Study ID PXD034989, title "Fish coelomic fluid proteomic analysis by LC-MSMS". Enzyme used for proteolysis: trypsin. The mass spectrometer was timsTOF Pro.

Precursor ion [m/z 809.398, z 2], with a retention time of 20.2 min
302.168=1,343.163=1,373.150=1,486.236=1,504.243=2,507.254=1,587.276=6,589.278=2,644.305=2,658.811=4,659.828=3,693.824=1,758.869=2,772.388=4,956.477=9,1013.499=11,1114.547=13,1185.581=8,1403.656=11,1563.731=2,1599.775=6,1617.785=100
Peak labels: 587.276: y5; 772.388: y7; 956.477: y9; 1013.499: y10; 507.254: y10^2+; 1114.547: y11; 1185.581: y12; 658.811: y13^2+; 1403.656: y14; 758.869: y15^2+; 302.168: b3; 504.243: b5; 693.824: b14^2+; 486.236: b5-H2O; 644.305: b7-H2O; 1617.785: p; 343.163: int TGPS
Peptide: TLSMATGPSGKPEEGR [99%]
Molecular formula: C66H112N20O25S; Explained intensity: 92%; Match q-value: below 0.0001; From protein: Semaphorin-4A-like (LOC113119219, A0A6P6RFQ4); Protein positions: 142-157; Observed mass: 1616.781 Da; Residues whose order the peaks leave open: P8-S9, G10-K11, P12-E14, G15-R16